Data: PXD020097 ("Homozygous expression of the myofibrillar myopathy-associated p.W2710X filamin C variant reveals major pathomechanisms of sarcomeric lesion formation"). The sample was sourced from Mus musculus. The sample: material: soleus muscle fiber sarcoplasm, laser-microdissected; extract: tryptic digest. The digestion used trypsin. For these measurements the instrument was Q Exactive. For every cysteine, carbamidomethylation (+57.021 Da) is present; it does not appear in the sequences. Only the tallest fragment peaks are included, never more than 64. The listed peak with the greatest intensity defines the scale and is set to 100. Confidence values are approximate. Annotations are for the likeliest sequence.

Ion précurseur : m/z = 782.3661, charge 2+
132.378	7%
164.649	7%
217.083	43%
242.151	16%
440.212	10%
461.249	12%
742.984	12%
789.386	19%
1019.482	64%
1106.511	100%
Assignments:
1106.511	y11
1019.482	y10
217.083	b2
789.386	y8
242.151	int LQ
461.249	y5
440.212	b4-H2O
Best match: TDLQSTEQEAGGTAR
Probability: 90%
Next best: n/a
Modified residues: none
Chemical formula: C61H102N20O28
Calculated mass: 1562.7172 Da
Matched intensity: 91%
Bond coverage: 5 of 14
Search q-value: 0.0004
Protein's organism: Mus musculus